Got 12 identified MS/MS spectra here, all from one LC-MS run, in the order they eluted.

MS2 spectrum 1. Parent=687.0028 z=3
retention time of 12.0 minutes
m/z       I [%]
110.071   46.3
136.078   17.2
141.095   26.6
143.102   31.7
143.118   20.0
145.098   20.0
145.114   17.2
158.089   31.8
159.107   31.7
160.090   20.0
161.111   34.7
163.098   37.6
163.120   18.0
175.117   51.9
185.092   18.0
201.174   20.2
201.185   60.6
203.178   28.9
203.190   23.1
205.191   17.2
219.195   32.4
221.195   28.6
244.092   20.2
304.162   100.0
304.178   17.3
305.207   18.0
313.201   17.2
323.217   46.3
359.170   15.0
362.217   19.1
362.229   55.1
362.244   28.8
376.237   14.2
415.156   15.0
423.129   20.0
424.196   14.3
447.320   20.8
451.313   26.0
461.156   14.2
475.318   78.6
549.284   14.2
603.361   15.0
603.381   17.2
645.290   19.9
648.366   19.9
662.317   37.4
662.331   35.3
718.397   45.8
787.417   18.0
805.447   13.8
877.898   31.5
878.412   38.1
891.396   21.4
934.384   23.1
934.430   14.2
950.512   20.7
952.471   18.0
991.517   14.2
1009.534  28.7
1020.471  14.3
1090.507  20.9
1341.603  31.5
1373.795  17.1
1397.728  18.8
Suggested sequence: (itraq8)-GIQDSFGVSSDSRDER (99%)
Chemical formula: C77[13C]7H135N26[15N]O33 | Calculated mass: 2057.9921 Da | Precursor error: -2.7 ppm
Fragment matches: y1-17 (158.089), y1 (175.117), y2 (304.162), DSR internal (359.170), b1 (362.229), a2 (447.320), b2 (475.318), b3 (603.381), y5-17 (645.290), y5 (662.317), b4 (718.397), b5-18 (787.417), b5 (805.447), b14^2 (878.412), y8-17 (934.384), b15-17^2 (934.430), b7-18 (991.517), b7 (1009.534), y12 (1341.603)

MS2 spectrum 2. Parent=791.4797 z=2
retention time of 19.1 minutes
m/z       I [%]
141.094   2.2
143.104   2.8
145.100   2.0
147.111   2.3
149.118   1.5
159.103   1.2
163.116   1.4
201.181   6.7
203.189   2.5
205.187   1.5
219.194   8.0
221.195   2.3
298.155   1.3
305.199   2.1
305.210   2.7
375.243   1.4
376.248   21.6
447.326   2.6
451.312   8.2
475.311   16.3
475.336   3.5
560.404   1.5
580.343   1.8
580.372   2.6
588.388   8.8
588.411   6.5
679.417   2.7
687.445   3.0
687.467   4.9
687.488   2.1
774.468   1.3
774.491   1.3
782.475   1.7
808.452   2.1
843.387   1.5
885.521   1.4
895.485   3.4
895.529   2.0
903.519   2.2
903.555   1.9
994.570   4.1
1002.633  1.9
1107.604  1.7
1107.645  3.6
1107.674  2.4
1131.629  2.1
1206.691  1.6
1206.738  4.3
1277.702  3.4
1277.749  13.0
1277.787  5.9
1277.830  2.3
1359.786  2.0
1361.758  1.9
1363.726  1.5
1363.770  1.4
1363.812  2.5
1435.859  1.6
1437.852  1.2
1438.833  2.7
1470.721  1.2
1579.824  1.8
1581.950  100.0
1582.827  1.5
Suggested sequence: (itraq8)-AVIVSEVEK(itraq8) (99%)
Chemical formula: C57[13C]14H124N16[15N]2O21 | Calculated mass: 1580.9599 Da | Precursor error: -9.5 ppm
Fragment matches: intact tag (305.210), b1 (376.248), a2 (447.326), y1 (451.312), b2 (475.311), a3 (560.404), y2 (580.372), b3 (588.411), y3 (679.417), b4 (687.467), b5 (774.491), precursor-18^2 (782.475), b6-18 (885.521), b6 (903.555), y6 (994.570), b7 (1002.633), y7 (1107.645), y8 (1206.738), precursor (1581.950)

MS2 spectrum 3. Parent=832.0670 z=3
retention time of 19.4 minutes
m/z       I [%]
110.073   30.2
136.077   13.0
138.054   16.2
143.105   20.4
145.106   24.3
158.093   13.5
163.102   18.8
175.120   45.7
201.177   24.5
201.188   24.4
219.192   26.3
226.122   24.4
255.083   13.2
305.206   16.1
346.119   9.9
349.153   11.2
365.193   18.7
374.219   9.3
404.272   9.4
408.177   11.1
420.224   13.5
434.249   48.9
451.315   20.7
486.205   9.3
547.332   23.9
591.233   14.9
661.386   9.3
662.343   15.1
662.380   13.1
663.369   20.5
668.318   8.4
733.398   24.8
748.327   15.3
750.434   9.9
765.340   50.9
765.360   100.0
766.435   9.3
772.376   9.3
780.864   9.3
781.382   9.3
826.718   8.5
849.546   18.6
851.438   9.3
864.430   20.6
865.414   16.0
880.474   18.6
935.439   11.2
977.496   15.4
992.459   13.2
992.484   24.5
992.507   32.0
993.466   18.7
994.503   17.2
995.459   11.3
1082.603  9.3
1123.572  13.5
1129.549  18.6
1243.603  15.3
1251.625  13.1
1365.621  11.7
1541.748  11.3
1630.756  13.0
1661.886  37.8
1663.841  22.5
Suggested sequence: (itraq8)-ELDAFDQQNHGAVPQYSDR (99%)
Chemical formula: C100[13C]7H160N31[15N]O37 | Calculated mass: 2493.1827 Da | Precursor error: -1.4 ppm
Fragment matches: immonium H (110.073), immonium Y (136.077), y1-17 (158.093), y1 (175.120), HGAV internal (365.193), b1 (434.249), b2 (547.332), b3 (662.380), b4 (733.398), y6-17 (748.327), y6 (765.360), y7 (864.430), b13^2 (865.414), b5 (880.474), b6-18 (977.496), y9 (992.484), b7 (1123.572), y10 (1129.549), y11 (1243.603), b8 (1251.625), b11-18 (1541.748), b12 (1630.756)

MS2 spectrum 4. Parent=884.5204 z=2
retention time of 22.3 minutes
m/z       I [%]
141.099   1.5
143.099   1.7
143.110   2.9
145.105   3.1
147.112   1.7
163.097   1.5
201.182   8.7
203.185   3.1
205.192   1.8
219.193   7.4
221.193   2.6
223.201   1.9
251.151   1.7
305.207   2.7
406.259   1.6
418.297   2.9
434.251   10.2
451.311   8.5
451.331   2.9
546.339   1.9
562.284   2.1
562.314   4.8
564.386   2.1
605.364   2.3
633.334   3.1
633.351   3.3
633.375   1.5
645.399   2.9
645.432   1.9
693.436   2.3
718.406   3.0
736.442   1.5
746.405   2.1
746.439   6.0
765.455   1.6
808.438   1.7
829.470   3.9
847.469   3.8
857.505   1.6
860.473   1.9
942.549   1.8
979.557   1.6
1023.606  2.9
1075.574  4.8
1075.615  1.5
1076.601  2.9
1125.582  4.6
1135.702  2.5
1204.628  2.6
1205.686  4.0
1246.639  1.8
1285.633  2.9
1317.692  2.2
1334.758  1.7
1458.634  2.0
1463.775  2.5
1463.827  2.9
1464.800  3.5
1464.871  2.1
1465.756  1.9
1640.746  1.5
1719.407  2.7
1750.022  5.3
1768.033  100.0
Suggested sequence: (itraq8)-EQAITLDEIK(itraq8) (99%)
Chemical formula: C64[13C]14H134N18[15N]2O25 | Calculated mass: 1767.0239 Da | Precursor error: +1.3 ppm | Source protein: Ferredoxin-thioredoxin reductase catalytic chain, chloroplastic (Ahy_A05g022461, A0A445D116) | Taxon: Arachis hypogaea
Fragment matches: intact tag (305.207), a1 (406.259), b1 (434.251), y1 (451.311), b2 (562.314), y2 (564.386), a3 (605.364), b3 (633.351), y3 (693.436), b4 (746.439), b5-18 (829.470), b5 (847.469), b6-18 (942.549), b7 (1075.574), y7 (1135.702), b8 (1204.628), b9 (1317.692), y9 (1334.758)

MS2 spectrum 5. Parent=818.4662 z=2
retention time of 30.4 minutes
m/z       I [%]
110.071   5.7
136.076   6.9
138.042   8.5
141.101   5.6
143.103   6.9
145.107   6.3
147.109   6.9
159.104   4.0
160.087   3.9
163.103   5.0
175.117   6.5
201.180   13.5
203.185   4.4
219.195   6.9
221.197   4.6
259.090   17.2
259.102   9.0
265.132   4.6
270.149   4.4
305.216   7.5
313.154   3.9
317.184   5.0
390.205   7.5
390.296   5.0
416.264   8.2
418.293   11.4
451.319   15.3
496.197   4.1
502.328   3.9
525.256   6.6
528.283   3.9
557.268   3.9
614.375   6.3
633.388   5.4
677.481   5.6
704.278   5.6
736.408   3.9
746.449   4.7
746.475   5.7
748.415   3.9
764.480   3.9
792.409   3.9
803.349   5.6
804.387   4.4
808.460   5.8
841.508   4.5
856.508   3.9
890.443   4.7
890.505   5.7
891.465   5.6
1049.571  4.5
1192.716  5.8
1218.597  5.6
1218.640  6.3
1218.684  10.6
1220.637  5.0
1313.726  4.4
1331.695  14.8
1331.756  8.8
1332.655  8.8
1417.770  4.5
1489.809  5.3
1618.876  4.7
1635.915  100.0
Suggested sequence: (itraq8)-ITNLPVYDQIR (90%)
Chemical formula: C67[13C]7H122N19[15N]O21 | Calculated mass: 1634.9299 Da | Precursor error: -7.3 ppm
Fragment matches: immonium Y (136.076), y1 (175.117), a1 (390.296), y3 (416.264), b1 (418.293), b3 (633.388), b4 (746.475), y10 (1218.640), b9-17 (1331.695)

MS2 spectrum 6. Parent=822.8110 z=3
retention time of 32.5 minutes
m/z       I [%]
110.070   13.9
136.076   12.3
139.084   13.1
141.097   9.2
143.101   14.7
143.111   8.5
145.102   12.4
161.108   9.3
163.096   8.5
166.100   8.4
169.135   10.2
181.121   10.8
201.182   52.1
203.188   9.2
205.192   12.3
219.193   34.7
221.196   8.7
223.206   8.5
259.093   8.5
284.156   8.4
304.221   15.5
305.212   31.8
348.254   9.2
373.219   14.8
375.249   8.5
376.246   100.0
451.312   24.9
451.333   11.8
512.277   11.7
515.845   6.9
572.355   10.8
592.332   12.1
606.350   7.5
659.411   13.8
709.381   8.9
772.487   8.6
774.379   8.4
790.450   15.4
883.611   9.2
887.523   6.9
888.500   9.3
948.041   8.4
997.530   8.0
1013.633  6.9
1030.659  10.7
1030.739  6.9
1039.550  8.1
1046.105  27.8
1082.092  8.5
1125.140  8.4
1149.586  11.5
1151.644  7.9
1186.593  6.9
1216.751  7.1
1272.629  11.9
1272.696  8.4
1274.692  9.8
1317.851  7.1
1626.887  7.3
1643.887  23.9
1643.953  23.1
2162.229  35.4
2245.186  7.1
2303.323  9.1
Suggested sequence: (itraq8)-APVSLDFDTSVFK(itraq8)K(itraq8) (99%)
Chemical formula: C93[13C]21H184N25[15N]3O31 | Calculated mass: 2465.4298 Da | Precursor error: -7.5 ppm | Source protein: Ketol-acid reductoisomerase, chloroplastic (Ahy_B02g057799, A0A445ADB6) | Taxon: Arachis hypogaea
Fragment matches: intact tag (305.212), a1 (348.254), b1 (376.246), y1 (451.312), y3^2 (515.845), b4 (659.411), b5 (772.487), y2 (883.611), b6 (887.523), y11^2 (948.041), y13^2 (1046.105), y6 (1317.851)

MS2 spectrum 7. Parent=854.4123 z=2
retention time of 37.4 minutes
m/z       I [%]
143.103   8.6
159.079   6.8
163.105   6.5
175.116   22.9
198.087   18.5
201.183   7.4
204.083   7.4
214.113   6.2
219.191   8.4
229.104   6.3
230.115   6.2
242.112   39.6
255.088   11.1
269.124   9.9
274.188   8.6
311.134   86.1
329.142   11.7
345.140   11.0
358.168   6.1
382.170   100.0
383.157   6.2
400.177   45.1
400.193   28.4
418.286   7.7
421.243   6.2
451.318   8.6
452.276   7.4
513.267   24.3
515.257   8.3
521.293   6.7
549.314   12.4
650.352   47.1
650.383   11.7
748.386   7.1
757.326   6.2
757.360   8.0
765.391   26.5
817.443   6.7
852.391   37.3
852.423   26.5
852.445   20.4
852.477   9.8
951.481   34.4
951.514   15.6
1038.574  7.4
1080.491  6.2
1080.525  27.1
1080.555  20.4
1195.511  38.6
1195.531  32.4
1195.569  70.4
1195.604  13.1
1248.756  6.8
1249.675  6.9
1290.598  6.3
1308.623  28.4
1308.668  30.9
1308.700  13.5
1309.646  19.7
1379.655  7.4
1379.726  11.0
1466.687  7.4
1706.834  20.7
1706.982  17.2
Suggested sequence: (ac)-AQSAIDEVSDTGAFVR (99%)
Chemical formula: C72H114N20O28 | Calculated mass: 1706.8111 Da | Precursor error: -0.6 ppm | Source protein: GST C-terminal domain-containing protein (Ahy_B04g070758, A0A444ZJ26) | Taxon: Arachis hypogaea
Fragment matches: y1 (175.116), a2 (214.113), b2 (242.112), y2 (274.188), b3-18 (311.134), b3 (329.142), DTGA internal (345.140), b4-18 (382.170), b4-17 (383.157), b4 (400.177), b5 (513.267), y5 (549.314), y6 (650.352), b7 (757.326), y7 (765.391), y8 (852.423), y9 (951.481), y10 (1080.525), y11 (1195.569), y12-18 (1290.598), y12 (1308.623), y13 (1379.655), y14 (1466.687)

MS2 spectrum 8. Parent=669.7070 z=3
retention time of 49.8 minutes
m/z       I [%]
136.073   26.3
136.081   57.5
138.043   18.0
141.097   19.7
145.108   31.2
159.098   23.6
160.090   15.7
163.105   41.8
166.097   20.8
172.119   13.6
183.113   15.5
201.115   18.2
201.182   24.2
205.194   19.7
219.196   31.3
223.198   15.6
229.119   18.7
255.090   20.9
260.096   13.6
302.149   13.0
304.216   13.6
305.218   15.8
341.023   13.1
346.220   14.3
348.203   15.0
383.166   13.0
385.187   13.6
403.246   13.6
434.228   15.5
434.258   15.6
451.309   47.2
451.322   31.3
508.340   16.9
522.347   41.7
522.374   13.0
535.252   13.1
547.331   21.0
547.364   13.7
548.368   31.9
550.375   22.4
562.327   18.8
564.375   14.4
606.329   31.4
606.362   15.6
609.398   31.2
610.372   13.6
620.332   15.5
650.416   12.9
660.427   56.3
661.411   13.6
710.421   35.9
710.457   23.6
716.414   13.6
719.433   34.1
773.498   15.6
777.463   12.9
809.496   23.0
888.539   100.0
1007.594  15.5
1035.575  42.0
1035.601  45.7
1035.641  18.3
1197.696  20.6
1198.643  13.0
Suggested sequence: (itraq8)-ELLLDFYVTSAK(itraq8) (99%)
Chemical formula: C80[13C]14H151N19[15N]2O26 | Calculated mass: 2006.1550 Da | Precursor error: -27.8 ppm | Source protein: Protein argonaute (Ahy_A04g021608, A0A445DKV8) | Taxon: Arachis hypogaea
Fragment matches: b1 (434.258), y1 (451.322), y2 (522.347), b2 (547.331), y3 (609.398), b3 (660.427), b4 (773.498), y5 (809.496), b5 (888.539), b6 (1035.601), b7 (1198.643)

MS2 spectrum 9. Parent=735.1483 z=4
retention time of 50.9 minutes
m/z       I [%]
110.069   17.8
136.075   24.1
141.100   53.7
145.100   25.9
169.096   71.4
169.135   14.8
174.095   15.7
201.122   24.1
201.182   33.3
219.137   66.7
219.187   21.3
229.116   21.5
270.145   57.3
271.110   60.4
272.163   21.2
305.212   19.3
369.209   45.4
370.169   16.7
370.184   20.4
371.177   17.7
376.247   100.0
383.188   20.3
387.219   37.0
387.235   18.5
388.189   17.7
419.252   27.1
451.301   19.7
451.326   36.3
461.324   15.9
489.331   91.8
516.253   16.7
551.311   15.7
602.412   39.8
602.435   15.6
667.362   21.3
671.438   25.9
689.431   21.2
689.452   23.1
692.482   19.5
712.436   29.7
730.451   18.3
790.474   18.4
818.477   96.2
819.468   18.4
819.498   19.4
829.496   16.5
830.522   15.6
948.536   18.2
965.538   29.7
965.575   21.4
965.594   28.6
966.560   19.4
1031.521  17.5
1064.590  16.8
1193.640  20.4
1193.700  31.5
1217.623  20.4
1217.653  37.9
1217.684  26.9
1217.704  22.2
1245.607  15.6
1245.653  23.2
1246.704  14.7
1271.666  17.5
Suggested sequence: (itraq8)-ALLSEFVEIPAENRVPPSTPVPATV (90%)
Chemical formula: C127[13C]7H217N32[15N]O40 | Calculated mass: 2936.6166 Da | Precursor error: -17.8 ppm | Source protein: AAA+ ATPase domain-containing protein (Ahy_A03g010386, A0A445DM32) | Taxon: Arachis hypogaea
Fragment matches: y2-18 (201.122), y2 (219.137), PAT internal (270.145), y3-18 (272.163), intact tag (305.212), y4-18 (369.209), b1 (376.247), PPST internal (383.188), y4 (387.219), b2 (489.331), b3 (602.412), b4-18 (671.438), b4 (689.452), b5 (818.477), y10 (965.538), b6 (965.575), y11 (1064.590), b20-18^2 (1217.653)

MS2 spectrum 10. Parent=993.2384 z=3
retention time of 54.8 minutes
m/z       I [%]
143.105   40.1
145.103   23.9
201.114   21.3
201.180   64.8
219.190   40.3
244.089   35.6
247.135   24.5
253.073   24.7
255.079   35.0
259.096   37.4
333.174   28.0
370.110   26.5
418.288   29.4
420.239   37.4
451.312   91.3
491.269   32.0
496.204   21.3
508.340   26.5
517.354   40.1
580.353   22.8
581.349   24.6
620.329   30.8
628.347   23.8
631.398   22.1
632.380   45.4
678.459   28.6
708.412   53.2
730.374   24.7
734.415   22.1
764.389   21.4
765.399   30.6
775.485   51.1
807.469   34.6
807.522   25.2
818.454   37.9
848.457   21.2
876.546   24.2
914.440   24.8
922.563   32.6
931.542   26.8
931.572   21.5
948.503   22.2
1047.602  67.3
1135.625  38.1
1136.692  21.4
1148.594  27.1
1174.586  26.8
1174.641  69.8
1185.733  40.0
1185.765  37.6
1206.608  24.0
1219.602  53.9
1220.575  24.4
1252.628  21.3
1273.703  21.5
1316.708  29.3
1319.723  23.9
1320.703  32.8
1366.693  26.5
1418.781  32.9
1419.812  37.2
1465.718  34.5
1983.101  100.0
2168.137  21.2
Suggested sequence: (itraq8)-DVLEGIQDVEGVSFPVLTPNLK(itraq8) (90%)
Chemical formula: C121[13C]14H221N31[15N]2O41 | Calculated mass: 2976.6633 Da | Precursor error: +10.1 ppm
Fragment matches: b1 (420.239), y1 (451.312), b3 (632.380), y4 (775.485), b5 (818.454), y5 (876.546), b6 (931.542), b8 (1174.641), y8 (1185.765), b9 (1273.703)

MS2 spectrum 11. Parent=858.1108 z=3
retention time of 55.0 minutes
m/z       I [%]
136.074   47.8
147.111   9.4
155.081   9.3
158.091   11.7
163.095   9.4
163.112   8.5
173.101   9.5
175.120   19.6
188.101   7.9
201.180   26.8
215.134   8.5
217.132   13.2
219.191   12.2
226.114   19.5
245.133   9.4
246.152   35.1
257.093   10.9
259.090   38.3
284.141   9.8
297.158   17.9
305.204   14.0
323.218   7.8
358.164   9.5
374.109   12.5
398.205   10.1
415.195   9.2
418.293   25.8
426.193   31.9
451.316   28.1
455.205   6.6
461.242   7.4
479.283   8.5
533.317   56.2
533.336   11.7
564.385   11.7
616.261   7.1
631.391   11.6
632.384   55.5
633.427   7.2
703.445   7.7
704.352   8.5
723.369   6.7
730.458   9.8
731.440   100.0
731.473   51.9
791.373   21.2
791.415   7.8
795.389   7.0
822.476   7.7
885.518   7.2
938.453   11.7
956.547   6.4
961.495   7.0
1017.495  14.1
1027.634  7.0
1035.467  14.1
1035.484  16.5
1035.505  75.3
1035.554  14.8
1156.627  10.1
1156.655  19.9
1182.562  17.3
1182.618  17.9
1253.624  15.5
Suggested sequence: (itraq8)-LDVVPGAAEYAFPFSTLEDAR (99%)
Chemical formula: C111[13C]7H178N27[15N]O36 | Calculated mass: 2571.3164 Da | Precursor error: -2.3 ppm
Fragment matches: immonium Y (136.074), PG internal (155.081), y1-17 (158.091), y1 (175.120), y2 (246.152), b1 (418.293), PGAAE internal (426.193), b2 (533.317), b3 (632.384), y6 (704.352), b4 (731.473), y7 (791.373), b6 (885.518), y8 (938.453), b7 (956.547), y9-18 (1017.495), y9 (1035.505), b9 (1156.655), y10 (1182.562), y11 (1253.624)

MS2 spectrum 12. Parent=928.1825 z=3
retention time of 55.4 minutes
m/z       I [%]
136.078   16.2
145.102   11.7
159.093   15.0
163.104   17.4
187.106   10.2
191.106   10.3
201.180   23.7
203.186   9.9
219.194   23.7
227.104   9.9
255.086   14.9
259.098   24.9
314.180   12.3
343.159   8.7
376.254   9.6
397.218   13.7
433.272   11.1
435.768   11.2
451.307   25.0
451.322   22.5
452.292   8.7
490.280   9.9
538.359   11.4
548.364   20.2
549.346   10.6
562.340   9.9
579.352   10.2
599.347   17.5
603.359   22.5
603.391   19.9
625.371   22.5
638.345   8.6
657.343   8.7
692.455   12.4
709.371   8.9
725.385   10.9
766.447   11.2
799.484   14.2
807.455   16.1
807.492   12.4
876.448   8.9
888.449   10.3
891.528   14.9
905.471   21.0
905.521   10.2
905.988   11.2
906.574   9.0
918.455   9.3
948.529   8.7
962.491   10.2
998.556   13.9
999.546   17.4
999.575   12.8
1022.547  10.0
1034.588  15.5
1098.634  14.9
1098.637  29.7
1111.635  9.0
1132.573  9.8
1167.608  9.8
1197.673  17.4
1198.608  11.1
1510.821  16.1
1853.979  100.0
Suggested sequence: (itraq8)-ANIPVAEVVYGAMEQVDLQK(itraq8) (90%)
Chemical formula: C110[13C]14H204N30[15N]2O37S | Calculated mass: 2781.5196 Da | Precursor error: +2.2 ppm
Fragment matches: immonium Y (136.078), b1 (376.254), y1 (451.322), y2-17 (562.340), y3 (692.455), b5 (799.484), y4 (807.492), y5 (906.574), b7 (999.575), b8 (1098.637)

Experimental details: This one is from Arachis hypogaea. Cleavage enzyme: trypsin. Data were collected on TripleTOF 5600.